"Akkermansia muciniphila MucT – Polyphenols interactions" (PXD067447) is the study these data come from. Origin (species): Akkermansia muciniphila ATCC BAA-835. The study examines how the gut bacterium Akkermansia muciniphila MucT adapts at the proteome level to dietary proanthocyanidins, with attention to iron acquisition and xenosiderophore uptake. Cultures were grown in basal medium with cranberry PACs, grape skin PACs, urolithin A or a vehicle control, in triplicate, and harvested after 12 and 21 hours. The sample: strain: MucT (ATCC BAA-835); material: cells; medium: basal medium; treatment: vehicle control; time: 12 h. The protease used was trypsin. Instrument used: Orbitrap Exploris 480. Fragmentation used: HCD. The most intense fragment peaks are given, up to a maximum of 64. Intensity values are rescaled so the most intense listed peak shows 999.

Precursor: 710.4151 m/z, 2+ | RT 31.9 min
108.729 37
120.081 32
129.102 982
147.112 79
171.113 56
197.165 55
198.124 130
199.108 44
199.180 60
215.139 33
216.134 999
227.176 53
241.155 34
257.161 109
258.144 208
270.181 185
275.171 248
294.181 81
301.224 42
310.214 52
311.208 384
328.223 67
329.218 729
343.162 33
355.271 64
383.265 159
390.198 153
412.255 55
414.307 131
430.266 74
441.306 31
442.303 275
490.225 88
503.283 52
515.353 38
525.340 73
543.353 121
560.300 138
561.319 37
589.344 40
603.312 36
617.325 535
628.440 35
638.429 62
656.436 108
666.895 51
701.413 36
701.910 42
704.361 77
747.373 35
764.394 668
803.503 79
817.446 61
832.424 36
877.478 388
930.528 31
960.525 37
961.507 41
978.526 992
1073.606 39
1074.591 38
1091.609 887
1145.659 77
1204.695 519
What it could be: {"SKIITLFGGLDQK": "very strong"}
Modifications: none
Chemical formula: C65H110N16O19
Calculated mass: 1418.8133 Da
From protein: Uncharacterized protein (Amuc_0174, B2ULX4)
Position in protein: 113-125
Species: Akkermansia muciniphila
Observed mass: 1418.816 Da
Order not fixed by the main ion series: none
Annotated peaks: 216.134 [b2+], 978.526 [y9+], 129.102 [y1-H2O+], 1091.609 [y10+], 329.218 [b3+], 764.394 [y7+], 617.325 [y6+], 1204.695 [y11+], 877.478 [y8+], 311.208 [b3-H2O+], 442.303 [b4+], 275.171 [y2+], 258.144 [y2-NH3+], 390.198 [y3+], 560.300 [y5+], 414.307 [a4+], 198.124 [b2-H2O+], 543.353 [b5+], 257.161 [y2-H2O+], 656.436 [b6+], 803.503 [b7+], 147.112 [y1+], 1145.659 [b11+], 525.340 [b5-H2O+], 328.223 [IIT internal], 355.271 [KII internal], 638.429 [b6-H2O+], 199.180 [II-CO internal], 171.113 [GL internal], 227.176 [II internal], 310.214 [IIT-H2O internal], 503.283 [y4+], 666.895 [y12++], 199.108 [b2-NH3+], 701.910 [precursor-H2O++ M+1], 301.224 [a3+], 961.507 [y9-NH3+], 1073.606 [y10-H2O+], 515.353 [a5+], 1074.591 [y10-NH3+], 701.413 [precursor-H2O++], 628.440 [a6+], 747.373 [y7-NH3+], 343.162 [GGLD internal], 215.139 [IT internal], 120.081 [imm F], 441.306 [IITL internal]